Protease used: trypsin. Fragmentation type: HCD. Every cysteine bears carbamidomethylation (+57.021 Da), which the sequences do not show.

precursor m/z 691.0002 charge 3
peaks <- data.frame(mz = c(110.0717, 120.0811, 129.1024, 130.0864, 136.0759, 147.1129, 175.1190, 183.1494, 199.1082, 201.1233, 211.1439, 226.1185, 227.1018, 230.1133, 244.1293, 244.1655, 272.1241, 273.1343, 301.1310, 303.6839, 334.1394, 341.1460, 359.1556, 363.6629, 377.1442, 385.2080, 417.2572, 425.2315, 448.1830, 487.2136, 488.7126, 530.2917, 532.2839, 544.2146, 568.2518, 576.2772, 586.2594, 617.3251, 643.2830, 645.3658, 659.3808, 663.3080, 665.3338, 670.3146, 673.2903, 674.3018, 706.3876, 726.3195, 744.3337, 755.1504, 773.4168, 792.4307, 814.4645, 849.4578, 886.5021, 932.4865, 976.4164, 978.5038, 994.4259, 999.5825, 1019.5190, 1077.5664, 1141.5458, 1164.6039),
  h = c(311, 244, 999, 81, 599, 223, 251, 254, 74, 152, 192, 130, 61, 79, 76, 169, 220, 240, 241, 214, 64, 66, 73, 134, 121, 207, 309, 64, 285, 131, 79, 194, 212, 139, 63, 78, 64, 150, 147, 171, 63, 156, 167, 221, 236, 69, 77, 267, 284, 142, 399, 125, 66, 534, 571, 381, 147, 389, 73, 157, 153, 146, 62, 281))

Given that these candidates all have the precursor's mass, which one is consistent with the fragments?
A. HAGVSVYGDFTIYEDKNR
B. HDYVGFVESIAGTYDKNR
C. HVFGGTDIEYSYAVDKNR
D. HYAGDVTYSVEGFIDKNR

Best fit: D
b and y ions with a match: 3 for A, 3 for B, 3 for C and 15 for D.

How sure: confident, 99%
Fragment assignments: y(1) (175.1190); y(3) (417.2572); y(4) (532.2839); y(5) (645.3658); y(6) (792.4307); y(7) (849.4578); y(7)²⁺ (425.2315); y(8) (978.5038); y(9) (1077.5664); y(10) (1164.6039); b(2) (301.1310); b(5) (544.2146); b(6) (643.2830); b(7) (744.3337); b(9) (994.4259); b(7)-H2O (726.3195); b(7)-H2O²⁺ (363.6629); b(9)-H2O (976.4164); b(9)-H2O²⁺ (488.7126); a(2) (273.1343); int(VT) (201.1233); int(DK) (244.1293); int(GDV) (272.1241); int(EGF) (334.1394); immonium H (110.0717); immonium F (120.0811); immonium Y (136.0759)